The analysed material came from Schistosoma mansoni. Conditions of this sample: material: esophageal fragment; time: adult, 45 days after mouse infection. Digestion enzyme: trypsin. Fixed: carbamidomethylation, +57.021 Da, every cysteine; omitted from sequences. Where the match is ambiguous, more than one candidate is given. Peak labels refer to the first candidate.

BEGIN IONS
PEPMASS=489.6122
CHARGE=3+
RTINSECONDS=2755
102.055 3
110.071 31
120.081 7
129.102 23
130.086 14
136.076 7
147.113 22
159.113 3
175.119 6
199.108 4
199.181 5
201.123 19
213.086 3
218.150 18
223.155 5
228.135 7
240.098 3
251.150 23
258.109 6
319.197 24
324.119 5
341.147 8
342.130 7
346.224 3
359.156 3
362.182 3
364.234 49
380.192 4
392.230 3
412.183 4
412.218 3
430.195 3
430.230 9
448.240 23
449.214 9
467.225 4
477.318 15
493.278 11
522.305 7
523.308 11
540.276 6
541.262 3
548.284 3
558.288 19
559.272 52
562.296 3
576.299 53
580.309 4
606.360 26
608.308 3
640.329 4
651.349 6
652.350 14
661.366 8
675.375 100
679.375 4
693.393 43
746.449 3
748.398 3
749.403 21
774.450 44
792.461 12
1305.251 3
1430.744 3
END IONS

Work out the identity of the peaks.
147.113 is y1, 218.150 is y2, 319.197 is y3, 448.240 is y4, 576.299 is y5, 364.234 is b3, 477.318 is b4, 606.360 is b5, 693.393 is b6, 792.461 is b7, 129.102 is y1-18, 130.086 is y1-17, 201.123 is y2-17, 430.230 is y4-18, 558.288 is y5-18, 559.272 is y5-17, 346.224 is b3-18, 652.350 is b12-17^2, 199.181 is a2, 223.155 is internal-LH-28, 228.135 is internal-VQ, 240.098 is internal-QE-18, 251.150 is internal-LH, 258.109 is internal-QE, 341.147 is internal-QET-18, 359.156 is internal-QET, 362.182 is internal-HLE-18, 380.192 is internal-HLE, 430.195 is internal-QETA, 467.225 is internal-HLES, 493.278 is internal-LHLE, 102.055 is Imm-E, 110.071 is Imm-H

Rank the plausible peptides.
ILHLESVVQETAK
Est. probability: 0.99

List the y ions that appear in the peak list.
y1, y2, y3, y4 and y5.

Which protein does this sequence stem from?
Tropomyosin II isoform 16 (S5TM20), residues 89 to 101 (not unique: other genes encoding it, 1).